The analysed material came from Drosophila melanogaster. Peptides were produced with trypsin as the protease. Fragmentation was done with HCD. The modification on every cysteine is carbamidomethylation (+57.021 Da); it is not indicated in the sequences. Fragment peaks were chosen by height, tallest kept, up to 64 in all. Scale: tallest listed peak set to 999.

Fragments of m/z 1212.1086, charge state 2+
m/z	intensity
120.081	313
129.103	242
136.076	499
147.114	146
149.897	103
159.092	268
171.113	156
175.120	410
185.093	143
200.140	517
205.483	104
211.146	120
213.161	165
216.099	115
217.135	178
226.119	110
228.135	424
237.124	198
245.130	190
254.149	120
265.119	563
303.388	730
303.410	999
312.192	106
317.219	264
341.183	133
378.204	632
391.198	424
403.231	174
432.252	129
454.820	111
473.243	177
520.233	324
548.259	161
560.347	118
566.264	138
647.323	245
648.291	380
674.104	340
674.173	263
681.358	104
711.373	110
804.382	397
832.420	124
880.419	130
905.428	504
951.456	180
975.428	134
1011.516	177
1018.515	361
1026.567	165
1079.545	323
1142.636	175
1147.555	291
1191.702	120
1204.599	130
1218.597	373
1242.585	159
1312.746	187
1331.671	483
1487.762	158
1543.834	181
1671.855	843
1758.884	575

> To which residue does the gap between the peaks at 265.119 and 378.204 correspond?
Spacing 113.085 -> leucine or isoleucine (L/I), residue mass 113.084.

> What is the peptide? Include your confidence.
TYLMGVSPSGVLAELTGVQGGCAR (near certain, 99%)

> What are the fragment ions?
[(1671.855, "y17"), (378.204, "b3"), (1758.884, "y18"), (265.119, "b2"), (200.140, "internal VQ-CO"), (905.428, "y9"), (136.076, "imm. Y"), (1331.671, "y13"), (228.135, "internal VQ"), (175.120, "y1"), (804.382, "y8"), (648.291, "y6"), (1218.597, "y12"), (1018.515, "y10"), (520.233, "y5"), (1147.555, "y11"), (647.323, "b6-H2O"), (237.124, "a2"), (245.130, "internal LM"), (213.161, "internal VL"), (548.259, "b5-H2O"), (1487.762, "y15"), (185.093, "internal SP"), (566.264, "b5"), (341.183, "internal GVSP")]

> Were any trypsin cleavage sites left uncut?
No, none.

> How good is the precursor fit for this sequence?
Compared with the calculated m/z (1212.1065), the error amounts to +1.7 ppm.